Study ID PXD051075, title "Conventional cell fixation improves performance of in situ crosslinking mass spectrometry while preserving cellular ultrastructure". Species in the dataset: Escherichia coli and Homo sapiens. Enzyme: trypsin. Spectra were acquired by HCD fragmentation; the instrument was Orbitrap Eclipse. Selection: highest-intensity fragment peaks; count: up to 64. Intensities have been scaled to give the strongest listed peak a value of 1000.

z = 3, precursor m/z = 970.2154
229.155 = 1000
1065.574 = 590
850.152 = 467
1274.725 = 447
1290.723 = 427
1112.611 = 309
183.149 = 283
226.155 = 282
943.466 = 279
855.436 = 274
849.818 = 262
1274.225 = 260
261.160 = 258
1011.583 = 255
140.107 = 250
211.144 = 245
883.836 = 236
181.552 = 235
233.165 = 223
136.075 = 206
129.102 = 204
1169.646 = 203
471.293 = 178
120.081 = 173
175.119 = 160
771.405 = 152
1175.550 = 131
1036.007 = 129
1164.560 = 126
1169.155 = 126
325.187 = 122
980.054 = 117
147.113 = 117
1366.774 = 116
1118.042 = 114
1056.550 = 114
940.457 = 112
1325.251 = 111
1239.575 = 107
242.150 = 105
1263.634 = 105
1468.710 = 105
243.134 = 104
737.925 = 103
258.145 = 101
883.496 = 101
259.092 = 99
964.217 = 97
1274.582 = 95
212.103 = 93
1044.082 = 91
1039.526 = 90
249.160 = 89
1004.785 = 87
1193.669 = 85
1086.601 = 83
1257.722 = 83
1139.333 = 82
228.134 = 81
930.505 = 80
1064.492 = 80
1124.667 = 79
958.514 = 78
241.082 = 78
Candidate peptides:
- IFTPLLHQIELEK[Propionyl]PKPIPYIYGSR [0.90]
Mods: propionylation on K13; Monoisotopic mass: 2907.6262 Da; Mass error: -0.6 ppm; Protein: Glucose-6-phosphate 1-dehydrogenase (G6PD, P11413); Residues: 464-487; Protein's organism: Homo sapiens; Order taken from the database: I1-F2, P4-L5, I9-E12, P16-I17, P18-S23
Labelled peaks: imm(F) (120.081) | imm(Y) (136.075) | y1 (175.119) | a2 (233.165) | b2 (261.160) | y12(2+) (737.925) | y21(3+) (849.818) | y21(3+) isotope (850.152) | y7 (855.436) | y22(3+) (883.496) | y22(3+) isotope (883.836) | precursor-H2O(3+) (964.217) | y16(2+) (980.054) | y17(2+) (1044.082) | y9 (1065.574) | y18(2+) (1112.611) | y19(2+) (1169.155) | y10 (1193.669) | y21(2+) (1274.225) | y21(2+) isotope (1274.725) | y11 (1290.723)